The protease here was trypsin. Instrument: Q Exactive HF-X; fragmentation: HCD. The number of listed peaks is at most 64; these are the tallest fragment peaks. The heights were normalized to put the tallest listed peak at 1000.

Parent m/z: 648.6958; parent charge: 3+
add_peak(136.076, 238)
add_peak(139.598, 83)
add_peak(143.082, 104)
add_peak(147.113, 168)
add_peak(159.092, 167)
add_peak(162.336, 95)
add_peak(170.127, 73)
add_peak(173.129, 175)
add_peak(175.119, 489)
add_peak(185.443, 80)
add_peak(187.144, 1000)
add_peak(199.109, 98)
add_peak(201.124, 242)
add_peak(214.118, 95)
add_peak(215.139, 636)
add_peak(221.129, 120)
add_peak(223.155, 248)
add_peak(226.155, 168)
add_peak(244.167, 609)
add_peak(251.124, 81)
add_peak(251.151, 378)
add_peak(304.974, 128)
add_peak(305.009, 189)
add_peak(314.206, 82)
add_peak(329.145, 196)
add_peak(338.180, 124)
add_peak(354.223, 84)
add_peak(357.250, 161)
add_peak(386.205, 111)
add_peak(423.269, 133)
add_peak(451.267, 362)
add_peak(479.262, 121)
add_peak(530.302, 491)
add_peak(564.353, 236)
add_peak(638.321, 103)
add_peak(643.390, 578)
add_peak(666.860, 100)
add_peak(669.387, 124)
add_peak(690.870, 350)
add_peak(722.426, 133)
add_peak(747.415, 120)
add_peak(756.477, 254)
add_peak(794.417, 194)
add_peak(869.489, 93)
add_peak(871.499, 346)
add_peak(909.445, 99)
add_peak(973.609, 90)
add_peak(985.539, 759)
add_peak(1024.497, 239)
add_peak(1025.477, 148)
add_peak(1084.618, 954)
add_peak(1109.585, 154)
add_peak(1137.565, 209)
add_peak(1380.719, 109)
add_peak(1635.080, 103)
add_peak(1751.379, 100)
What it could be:
1) LSLHLPTGQQFHIDIPK - almost certain
PTMs: none
Chemical formula: C90H142N24O24
Monoisotopic mass: 1943.0629 Da
Precursor mass error: +1.4 ppm
Share of listed intensity explained: 32%
Fragment assignments: 244.167 [y2]; 643.390 [b6-H2O]; 451.267 [b4]; 690.870 [y12++]; 201.124 [b2]; 564.353 [b5]; 794.417 [b14++]; 173.129 [a2]; 226.155 [y2-H2O]; 147.113 [y1]; 357.250 [y3]; 423.269 [a4]; 722.426 [y6]; 338.180 [internal-SLH]; 479.262 [internal-HIDI]; 747.415 [y13++]; 1380.719 [y12]; 869.489 [y7]; 314.206 [b3]